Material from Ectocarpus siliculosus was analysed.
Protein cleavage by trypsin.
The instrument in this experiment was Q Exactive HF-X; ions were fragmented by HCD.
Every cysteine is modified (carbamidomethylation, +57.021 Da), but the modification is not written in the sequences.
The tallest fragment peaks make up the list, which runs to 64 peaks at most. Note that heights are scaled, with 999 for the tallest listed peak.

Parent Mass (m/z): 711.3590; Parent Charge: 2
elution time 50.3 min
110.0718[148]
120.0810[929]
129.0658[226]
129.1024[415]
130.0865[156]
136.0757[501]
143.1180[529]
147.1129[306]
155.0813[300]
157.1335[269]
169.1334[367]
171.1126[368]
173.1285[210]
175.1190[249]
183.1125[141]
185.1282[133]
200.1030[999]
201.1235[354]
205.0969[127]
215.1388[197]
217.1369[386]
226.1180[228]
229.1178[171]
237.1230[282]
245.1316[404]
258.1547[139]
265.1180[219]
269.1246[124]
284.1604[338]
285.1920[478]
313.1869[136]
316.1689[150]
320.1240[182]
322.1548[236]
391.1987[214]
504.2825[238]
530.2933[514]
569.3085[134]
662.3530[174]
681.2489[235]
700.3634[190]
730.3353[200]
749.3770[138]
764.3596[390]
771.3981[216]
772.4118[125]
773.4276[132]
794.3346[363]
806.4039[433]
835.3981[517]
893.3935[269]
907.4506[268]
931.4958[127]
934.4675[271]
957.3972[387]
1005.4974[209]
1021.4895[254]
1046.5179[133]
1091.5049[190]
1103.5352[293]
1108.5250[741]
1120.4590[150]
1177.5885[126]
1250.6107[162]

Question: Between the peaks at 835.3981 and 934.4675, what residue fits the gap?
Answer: Subtraction gives 99.0694, which matches the residue mass of valine (V) (99.0684).

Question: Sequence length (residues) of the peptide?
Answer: It contains 15 residues.

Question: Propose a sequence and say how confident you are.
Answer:
1. LMATAVAGAAM(ox)EAAK [99%]

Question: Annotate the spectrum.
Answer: y1 +K 147.1129; y8 764.3596; y9 +A 835.3981; y10 +V 934.4675; y11 +A 1005.4974; y13 +AT 1177.5885; b2 +LM 245.1316; b3 +A 316.1689; y1-H2O 129.1024; y1-NH3 130.0865; y2-NH3 201.1235; y8-CH4SO 700.3634; y9-CH4SO 771.3981; b6-H2O 569.3085; a2 217.1369

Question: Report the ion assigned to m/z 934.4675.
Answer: What appears at m/z 934.4675 is y10, namely the last 10 residues (VAGAAMEAAK), charge 1+.

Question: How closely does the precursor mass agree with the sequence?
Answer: The error is -1.4 ppm, given a calculated m/z of 711.3600.

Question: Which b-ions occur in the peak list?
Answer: b2 and b3.